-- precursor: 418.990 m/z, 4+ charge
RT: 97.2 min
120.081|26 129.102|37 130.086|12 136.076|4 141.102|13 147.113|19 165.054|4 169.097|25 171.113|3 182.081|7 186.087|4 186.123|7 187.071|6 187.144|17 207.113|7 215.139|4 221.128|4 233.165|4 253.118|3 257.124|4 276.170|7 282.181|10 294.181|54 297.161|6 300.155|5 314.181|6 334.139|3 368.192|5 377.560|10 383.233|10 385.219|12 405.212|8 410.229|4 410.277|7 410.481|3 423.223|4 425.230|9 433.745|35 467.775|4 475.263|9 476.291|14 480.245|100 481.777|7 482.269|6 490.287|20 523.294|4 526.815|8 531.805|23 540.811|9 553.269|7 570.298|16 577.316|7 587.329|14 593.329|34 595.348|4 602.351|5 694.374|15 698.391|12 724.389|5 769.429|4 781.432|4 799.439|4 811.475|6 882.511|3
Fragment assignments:
imm(F): 120.081
y1-18: 129.102
y1-17: 130.086
y1: 147.113
b2-17: 169.097
IG internal: 171.113
GQ internal: 186.087
b2: 186.123
GE internal: 187.071
LT-28 internal: 187.144
LT internal: 215.139
GQA internal: 257.124
y2-18: 276.170
PAL internal: 282.181
y2: 294.181
IGE internal: 300.155
b3: 314.181
GEF internal: 334.139
b4-17: 368.192
b4: 385.219
y3-18: 405.212
KPAL internal: 410.277
y3: 423.223
b9-17^2+: 425.230
b9^2+: 433.745
y4: 480.245
b10-17^2+: 481.777
b10^2+: 490.287
b11-18^2+: 531.805
b11^2+: 540.811
b6-17: 553.269
b6: 570.298
y5: 593.329
y6: 694.374
b7: 698.391
Match: KGQAGQKPALTIGEFK - 0.99
Share of listed intensity explained: 76%
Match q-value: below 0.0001
Order taken from the database: K1-G2, G5-Q6, P8-A9

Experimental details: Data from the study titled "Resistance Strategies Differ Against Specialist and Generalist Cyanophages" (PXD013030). Sample conditions: organism: Synechococcus; treatment: cyanophage infection. Cleaved with trypsin. Acquired on Q Exactive with HCD.